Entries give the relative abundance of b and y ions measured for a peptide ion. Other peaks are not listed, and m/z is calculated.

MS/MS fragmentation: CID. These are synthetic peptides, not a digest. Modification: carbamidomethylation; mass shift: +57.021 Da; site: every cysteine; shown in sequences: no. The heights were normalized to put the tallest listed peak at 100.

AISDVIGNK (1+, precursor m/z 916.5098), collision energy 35
261.156 2 y(2)
272.160 1 b(3)
318.177 50 y(3)
387.187 26 b(4)
431.261 93 y(4)
486.256 100 b(5)
530.330 73 y(5)
599.340 31 b(6)
645.357 28 y(6)
656.361 16 b(7)
732.389 79 y(7)
770.404 16 b(8)
845.473 4 y(8)

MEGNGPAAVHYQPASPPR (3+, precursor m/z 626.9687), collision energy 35
185.116 1 y(3)^2
261.090 11 b(2)
264.150 1 y(5)^2
272.172 1 y(2)
312.677 3 y(6)^2
318.112 2 b(3)
369.224 3 y(3)
376.706 1 y(7)^2
432.155 4 b(4)
456.257 2 y(4)
458.238 1 y(8)^2
482.719 1 b(10)^2
489.176 2 b(5)
526.767 9 y(9)^2
527.294 9 y(5)
564.251 2 b(11)^2
576.301 13 y(10)^2
611.820 8 y(11)^2
624.346 1 y(6)
647.339 1 y(12)^2
657.266 1 b(7)
676.806 1 b(13)^2
695.865 38 y(13)^2
712.325 1 b(14)^2
724.376 39 y(14)^2
728.303 1 b(8)
752.405 2 y(7)
755.841 1 b(15)^2
781.397 10 y(15)^2
809.908 100 y(16)^2
827.372 1 b(9)
852.894 1 b(17)^2
874.429 16 y(17)^2
915.468 2 y(8)
964.431 1 b(10)
1052.527 2 y(9)
1127.494 1 b(11)
1151.596 1 y(10)
1255.552 1 b(12)

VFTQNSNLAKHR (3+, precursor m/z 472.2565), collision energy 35
156.593 1 y(2)^2
175.119 2 y(1)
220.640 3 y(3)^2
247.144 17 b(2)
256.159 1 y(4)^2
312.178 4 y(2)
312.701 4 y(5)^2
348.192 3 b(3)
369.722 1 y(6)^2
413.238 5 y(7)^2
440.273 3 y(3)
470.260 4 y(8)^2
476.250 1 b(4)
511.310 3 y(4)
534.289 19 y(9)^2
552.296 1 b(10)^2
584.813 100 y(10)^2
590.293 4 b(5)
620.825 1 b(11)^2
624.394 1 y(5)
658.347 20 y(11)^2
677.325 1 b(6)
738.437 1 y(6)
791.368 1 b(7)
825.469 1 y(7)
904.452 1 b(8)
939.512 1 y(8)
975.489 1 b(9)
1067.570 1 y(9)
1103.584 1 b(10)

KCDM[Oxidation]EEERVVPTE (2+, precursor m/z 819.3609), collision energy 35
249.108 3 y(2)
289.133 2 b(2)
346.161 49 y(3)
350.703 1 y(6)^2
404.160 7 b(3)
405.144 1 b(6)^2
415.224 1 y(7)^2
445.229 4 y(4)
544.267 1 y(9)^2
544.298 1 y(5)
547.716 3 b(8)^2
551.195 1 b(4)
597.250 9 b(9)^2
646.784 52 b(10)^2
675.298 1 y(11)^2
680.238 3 b(5)
695.310 7 b(11)^2
700.399 8 y(6)
745.834 19 b(12)^2
755.313 8 y(12)^2
809.280 6 b(6)
829.441 11 y(7)
938.323 5 b(7)
958.484 7 y(8)
1087.527 4 y(9)
1094.424 3 b(8)
1193.493 8 b(9)
1234.562 12 y(10)
1292.561 100 b(10)
1349.589 7 y(11)
1490.661 1 b(12)
1509.620 9 y(12)

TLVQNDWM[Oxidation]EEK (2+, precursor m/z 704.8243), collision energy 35
215.139 13 b(2)
276.155 4 y(2)
314.207 14 b(3)
405.198 8 y(3)
427.173 2 y(6)^2
442.266 8 b(4)
484.195 1 y(7)^2
548.224 11 y(8)^2
552.233 15 y(4)
556.309 6 b(5)
597.758 100 y(9)^2
654.300 9 y(10)^2
671.336 10 b(6)
738.313 23 y(5)
853.340 23 y(6)
857.415 3 b(7)
967.383 64 y(7)
1004.451 5 b(8)
1095.441 55 y(8)
1133.493 5 b(9)
1194.510 32 y(9)
1262.536 7 b(10)

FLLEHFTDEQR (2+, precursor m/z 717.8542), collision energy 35
261.160 18 b(2)
303.178 23 y(2)
374.244 7 b(3)
394.211 1 b(6)^2
398.185 2 y(6)^2
432.220 40 y(3)
444.734 2 b(7)^2
466.715 38 y(7)^2
502.248 2 b(8)^2
503.286 10 b(4)
531.236 12 y(8)^2
547.247 15 y(4)
566.769 1 b(9)^2
587.778 82 y(9)^2
640.345 31 b(5)
644.320 21 y(10)^2
648.295 59 y(5)
787.414 23 b(6)
795.363 88 y(6)
888.461 9 b(7)
932.422 100 y(7)
1003.488 37 b(8)
1061.465 39 y(8)
1132.531 19 b(9)
1174.549 19 y(9)
1260.589 6 b(10)
1287.633 2 y(10)

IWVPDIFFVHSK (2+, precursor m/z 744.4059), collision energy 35
234.145 1 y(2)
300.171 25 b(2)
371.204 2 y(3)
399.239 14 b(3)
439.250 1 y(7)^2
470.272 2 y(4)
496.292 1 b(4)
496.764 1 y(8)^2
545.290 7 y(9)^2
594.824 23 y(10)^2
611.319 2 b(5)
617.341 3 y(5)
671.353 2 b(11)^2
687.864 7 y(11)^2
724.403 4 b(6)
764.409 5 y(6)
871.471 2 b(7)
877.493 3 y(7)
992.520 2 y(8)
1018.540 2 b(8)
1089.573 100 y(9)
1117.608 2 b(9)
1188.641 18 y(10)
1254.667 1 b(10)
1341.699 1 b(11)
1374.720 1 y(11)